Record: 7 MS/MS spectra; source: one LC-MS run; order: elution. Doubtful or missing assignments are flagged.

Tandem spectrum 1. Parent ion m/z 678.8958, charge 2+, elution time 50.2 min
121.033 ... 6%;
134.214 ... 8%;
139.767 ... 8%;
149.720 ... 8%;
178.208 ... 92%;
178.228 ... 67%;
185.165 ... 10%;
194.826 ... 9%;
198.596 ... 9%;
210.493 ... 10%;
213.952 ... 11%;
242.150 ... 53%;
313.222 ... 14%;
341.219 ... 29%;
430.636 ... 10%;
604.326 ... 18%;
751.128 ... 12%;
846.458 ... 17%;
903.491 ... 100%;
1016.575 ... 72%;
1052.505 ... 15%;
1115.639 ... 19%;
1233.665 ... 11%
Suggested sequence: AGLVIGK(+114.04)GGETIK (90%)
Elemental formula: C59H105N17O19
Observed mass: 1355.777 Da
Interpreted peaks: {"b3": 242.150, "a4": 313.222, "b4": 341.219, "y6": 604.326, "y7": 846.458, "y8": 903.491, "y9": 1016.575, "y10": 1115.639}

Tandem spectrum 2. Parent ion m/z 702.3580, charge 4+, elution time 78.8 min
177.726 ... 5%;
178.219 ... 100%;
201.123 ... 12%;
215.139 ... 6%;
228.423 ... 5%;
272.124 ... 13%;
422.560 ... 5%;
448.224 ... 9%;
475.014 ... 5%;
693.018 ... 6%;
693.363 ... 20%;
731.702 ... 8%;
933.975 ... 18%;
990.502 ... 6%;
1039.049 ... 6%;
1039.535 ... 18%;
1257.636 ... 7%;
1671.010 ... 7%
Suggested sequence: GVDIVMDPLGGSDTAK(+114.04)GYNLLKPM(+15.99)GK (35%) or GVDIVMDPLGGSDTAKGYNLLK(+114.04)PM(+15.99)GK (25%) or another sequence or form (40%)
Observed mass: 2805.403 Da
Interpreted peaks (best match): {"b3": 272.124, "y4": 448.224, "y19^3": 693.018, "y17^2": 933.975, "y18^2": 990.502, "y19^2": 1039.049}

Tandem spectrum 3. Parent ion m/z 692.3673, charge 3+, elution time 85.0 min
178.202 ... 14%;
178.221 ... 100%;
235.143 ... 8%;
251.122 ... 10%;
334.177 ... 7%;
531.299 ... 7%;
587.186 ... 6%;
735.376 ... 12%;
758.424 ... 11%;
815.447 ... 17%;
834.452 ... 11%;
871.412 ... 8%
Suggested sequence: STLMGHMLYLLGNINK(+114.04)R (90%)
Elemental formula: C90H151N27O25S2
Source protein: HBS1-like protein (HBS1L, Q9Y450)
Location: 274-290
Observed mass: 2074.080 Da
Interpreted peaks: {"y3": 531.299, "y5": 758.424, "y6": 815.447, "b8": 871.412}

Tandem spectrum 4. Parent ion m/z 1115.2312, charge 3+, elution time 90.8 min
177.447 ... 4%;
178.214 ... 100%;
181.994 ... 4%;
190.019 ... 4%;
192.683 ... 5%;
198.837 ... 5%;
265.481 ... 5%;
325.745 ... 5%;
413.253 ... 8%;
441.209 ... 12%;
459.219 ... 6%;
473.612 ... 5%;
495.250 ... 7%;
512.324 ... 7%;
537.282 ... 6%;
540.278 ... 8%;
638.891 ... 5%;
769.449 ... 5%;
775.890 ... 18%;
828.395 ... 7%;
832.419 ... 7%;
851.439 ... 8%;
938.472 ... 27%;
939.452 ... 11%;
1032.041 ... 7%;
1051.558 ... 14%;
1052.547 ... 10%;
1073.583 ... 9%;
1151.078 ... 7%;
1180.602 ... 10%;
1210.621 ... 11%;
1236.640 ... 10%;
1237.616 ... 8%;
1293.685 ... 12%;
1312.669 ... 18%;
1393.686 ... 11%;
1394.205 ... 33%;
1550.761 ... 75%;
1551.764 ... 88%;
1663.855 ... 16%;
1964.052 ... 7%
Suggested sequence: VSANSVYGFTGAQVGK(+114.04)LPC(+57.02)LEISQSVTGFGR (90%)
Elemental formula: C146H231N41O47S
Source protein: DNA polymerase delta catalytic subunit (POLD1, P28340)
Location: 695-725
Observed mass: 3342.672 Da
Interpreted peaks: {"GK(+114.04)L internal": 413.253, "b5-H2O": 441.209, "b5": 459.219, "VGK(+114.04)L internal": 512.324, "y5": 537.282, "b6-H2O": 540.278, "y14^2": 775.890, "y8": 851.439, "y9": 938.472, "y10": 1051.558, "y21-NH3^2": 1151.078, "y11": 1180.602, "y12": 1293.685, "y14": 1550.761, "y14 M+1": 1551.764, "y15": 1663.855}

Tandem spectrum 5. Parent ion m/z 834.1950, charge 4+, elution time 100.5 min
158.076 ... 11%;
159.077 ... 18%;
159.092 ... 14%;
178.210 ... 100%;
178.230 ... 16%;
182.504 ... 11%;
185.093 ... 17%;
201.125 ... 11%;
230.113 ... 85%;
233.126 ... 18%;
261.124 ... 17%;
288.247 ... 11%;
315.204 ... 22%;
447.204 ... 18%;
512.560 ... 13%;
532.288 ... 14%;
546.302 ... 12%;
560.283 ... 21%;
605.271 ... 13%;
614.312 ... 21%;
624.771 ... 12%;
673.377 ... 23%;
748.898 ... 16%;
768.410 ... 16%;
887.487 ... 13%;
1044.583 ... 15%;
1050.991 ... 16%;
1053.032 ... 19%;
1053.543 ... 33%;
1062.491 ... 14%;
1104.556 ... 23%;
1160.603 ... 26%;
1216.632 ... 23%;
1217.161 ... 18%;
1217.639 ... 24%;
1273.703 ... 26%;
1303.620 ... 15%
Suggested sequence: SAAIPYWLLLTPQHLNVIK(+114.04)ADFNPMPNR (60%) or another sequence or form (40%)
Observed mass: 3332.751 Da
Interpreted peaks: {"b2": 159.077, "imm W": 159.092, "b3": 230.113, "PYW internal": 447.204, "IPYW internal": 560.283, "y5": 614.312, "y17^2": 1053.032, "y17^2 M+1": 1053.543, "y20^2": 1216.632, "y10": 1303.620}

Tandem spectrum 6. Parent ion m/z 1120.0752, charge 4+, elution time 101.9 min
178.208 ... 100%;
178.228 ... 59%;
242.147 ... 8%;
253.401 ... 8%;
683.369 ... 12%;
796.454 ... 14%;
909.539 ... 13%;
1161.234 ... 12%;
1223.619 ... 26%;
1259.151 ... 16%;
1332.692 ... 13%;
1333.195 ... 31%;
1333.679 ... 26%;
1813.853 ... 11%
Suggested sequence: LAGLEQAILSPGQNSGNYFAPIPLEDHAENK(+114.04)VDILEMLQK (60%) or another sequence or form (40%)
Observed mass: 4476.272 Da
Interpreted peaks: {"b3": 242.147, "b7": 683.369, "b8": 796.454, "b9": 909.539, "y30^3": 1161.234, "y20^2": 1223.619, "y21^2": 1259.151, "y22^2": 1332.692, "y22^2 M+1": 1333.195}

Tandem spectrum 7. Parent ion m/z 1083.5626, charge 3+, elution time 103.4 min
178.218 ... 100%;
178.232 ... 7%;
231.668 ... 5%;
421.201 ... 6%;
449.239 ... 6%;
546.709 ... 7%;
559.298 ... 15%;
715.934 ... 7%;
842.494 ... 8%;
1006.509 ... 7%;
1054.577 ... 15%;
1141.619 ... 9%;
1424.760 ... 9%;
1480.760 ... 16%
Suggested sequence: GLNVDQLNM(+15.99)LGEK(+114.04)LLGPNASPDGLIPWTR (60%) or another sequence or form (40%)
Observed mass: 3247.666 Da
Interpreted peaks: {"y4": 559.298, "y7": 842.494, "y9": 1054.577, "y10": 1141.619, "y14": 1480.760}

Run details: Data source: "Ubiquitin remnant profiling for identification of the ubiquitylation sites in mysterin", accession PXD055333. In terms of species, the sample is from Homo sapiens. Sample details: strain: HEK293T; material: cells; genotype: mysterin RING finger mutant (H4014N) overexpression; extract: K-ε-GG ubiquitin remnant peptide enrichment. Digestion was done with trypsin. Note that the data were acquired on Orbitrap Fusion Lumos with HCD fragmentation.